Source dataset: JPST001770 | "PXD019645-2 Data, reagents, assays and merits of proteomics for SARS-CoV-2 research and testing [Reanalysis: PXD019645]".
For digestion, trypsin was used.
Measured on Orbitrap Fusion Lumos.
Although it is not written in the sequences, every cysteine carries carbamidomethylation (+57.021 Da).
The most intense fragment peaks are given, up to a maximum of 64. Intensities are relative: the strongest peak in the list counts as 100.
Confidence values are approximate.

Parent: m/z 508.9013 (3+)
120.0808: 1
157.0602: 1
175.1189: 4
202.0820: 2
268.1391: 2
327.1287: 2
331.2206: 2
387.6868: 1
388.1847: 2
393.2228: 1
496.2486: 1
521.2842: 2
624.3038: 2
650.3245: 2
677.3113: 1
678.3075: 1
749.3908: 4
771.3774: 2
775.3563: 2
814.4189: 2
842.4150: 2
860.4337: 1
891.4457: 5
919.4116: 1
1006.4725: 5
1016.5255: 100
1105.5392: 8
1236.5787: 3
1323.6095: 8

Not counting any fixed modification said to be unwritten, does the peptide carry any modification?
Modifications to report: none.

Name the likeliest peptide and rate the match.
SNSMVDVCSVDRR (confident)

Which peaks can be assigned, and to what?
y1	175.1189
y2	331.2206
y7	891.4457
y8	1006.4725
y9	1105.5392
y10	1236.5787
y11	1323.6095
b2	202.0820
y6-NH3	775.3563
y6-H2O 2+	387.6868

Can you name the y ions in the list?
y1, y2, y7, y8, y9, y10 and y11.

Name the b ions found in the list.
b2.